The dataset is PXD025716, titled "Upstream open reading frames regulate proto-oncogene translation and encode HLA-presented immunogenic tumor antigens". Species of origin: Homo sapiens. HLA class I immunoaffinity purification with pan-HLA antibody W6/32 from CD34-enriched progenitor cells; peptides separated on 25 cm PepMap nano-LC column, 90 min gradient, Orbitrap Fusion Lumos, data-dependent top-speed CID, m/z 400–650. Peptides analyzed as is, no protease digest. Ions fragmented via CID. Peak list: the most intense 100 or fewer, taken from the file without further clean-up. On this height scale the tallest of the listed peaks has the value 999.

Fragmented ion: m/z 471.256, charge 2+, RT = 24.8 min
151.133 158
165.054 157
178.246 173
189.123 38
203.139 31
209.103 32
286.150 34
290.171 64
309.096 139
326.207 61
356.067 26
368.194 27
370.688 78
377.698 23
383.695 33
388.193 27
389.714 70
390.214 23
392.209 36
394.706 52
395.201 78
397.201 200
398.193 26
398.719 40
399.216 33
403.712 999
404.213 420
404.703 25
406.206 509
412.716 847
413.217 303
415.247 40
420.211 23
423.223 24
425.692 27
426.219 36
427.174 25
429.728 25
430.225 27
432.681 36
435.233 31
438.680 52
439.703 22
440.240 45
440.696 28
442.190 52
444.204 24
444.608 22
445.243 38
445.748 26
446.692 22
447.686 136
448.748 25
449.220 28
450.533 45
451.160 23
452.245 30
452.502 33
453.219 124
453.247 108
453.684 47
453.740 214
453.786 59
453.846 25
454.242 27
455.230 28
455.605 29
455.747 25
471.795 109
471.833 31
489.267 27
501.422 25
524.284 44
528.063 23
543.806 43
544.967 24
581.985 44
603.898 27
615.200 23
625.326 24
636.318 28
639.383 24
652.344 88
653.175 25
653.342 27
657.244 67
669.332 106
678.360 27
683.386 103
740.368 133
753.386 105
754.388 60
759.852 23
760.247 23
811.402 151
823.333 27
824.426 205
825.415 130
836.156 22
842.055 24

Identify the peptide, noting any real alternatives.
{"THITAQTAV": "98%"}

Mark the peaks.
189.12 (y2+) | 290.17 (y3+) | 489.27 (y5+) | 453.25 (b4+) | 524.28 (b5+) | 652.34 (b6+) | 753.39 (b7+) | 824.43 (b8+) | 412.72 (b8++) | 435.23 (b4-H2O+) | 368.19 (b7-H2O++) | 403.71 (b8-H2O++) | 404.21 (b8-H2O++ isotope) | 413.22 (b8++ isotope) | 653.34 (b6+ isotope) | 754.39 (b7+ isotope)

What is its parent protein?
S-adenosylhomocysteine hydrolase-like protein 1 (AHCYL1, O43865), residues 152 to 160; the same sequence is also encoded elsewhere (other genes: 1).